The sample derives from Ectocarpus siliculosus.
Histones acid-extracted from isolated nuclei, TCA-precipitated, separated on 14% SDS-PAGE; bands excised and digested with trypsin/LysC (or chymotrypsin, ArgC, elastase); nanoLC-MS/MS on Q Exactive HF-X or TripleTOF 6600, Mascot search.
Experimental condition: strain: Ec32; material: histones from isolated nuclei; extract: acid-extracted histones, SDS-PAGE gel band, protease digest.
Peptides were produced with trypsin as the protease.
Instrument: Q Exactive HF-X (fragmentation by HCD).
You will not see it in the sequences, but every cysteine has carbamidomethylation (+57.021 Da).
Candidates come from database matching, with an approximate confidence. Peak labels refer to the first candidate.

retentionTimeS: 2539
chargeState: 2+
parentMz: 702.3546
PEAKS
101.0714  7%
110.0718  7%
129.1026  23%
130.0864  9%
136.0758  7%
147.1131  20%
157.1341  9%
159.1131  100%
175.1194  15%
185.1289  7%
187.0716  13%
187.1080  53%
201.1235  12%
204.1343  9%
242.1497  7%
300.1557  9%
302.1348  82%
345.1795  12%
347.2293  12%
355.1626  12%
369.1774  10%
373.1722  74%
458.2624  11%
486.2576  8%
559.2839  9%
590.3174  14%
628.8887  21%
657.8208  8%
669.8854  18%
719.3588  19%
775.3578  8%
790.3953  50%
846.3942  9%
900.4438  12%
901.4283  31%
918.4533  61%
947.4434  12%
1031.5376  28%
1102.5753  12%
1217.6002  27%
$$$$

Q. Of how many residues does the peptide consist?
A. It has 13 residues.

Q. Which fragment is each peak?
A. 101.0714 imm(Q) | 129.1026 y1-H2O | 130.0864 y1-NH3 | 147.1131 y1 | 157.1341 int AI-CO | 159.1131 a2 | 185.1289 int AI | 187.0716 int DA | 187.1080 b2 | 201.1235 int SL | 242.1497 int IQ | 300.1557 int DAI | 302.1348 b3 | 345.1795 a4 | 347.2293 y3 | 355.1626 b4-H2O | 373.1722 b4 | 458.2624 y4-H2O | 486.2576 b5 | 590.3174 y5 | 719.3588 y6 | 790.3953 y7 | 900.4438 y8-H2O | 901.4283 y8-NH3 | 918.4533 y8 | 1031.5376 y9 | 1102.5753 y10 | 1217.6002 y11

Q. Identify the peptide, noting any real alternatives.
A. SVDAIQAENESLK
Confidence: 99%

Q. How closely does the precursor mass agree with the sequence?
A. Taking 702.3543 as the calculated m/z, the error equals +0.5 ppm.

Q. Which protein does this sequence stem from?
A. Aureochrome 1 (AUR1, D7FMH8), residues 380 to 392.

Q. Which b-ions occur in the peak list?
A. b2, b3, b4 and b5.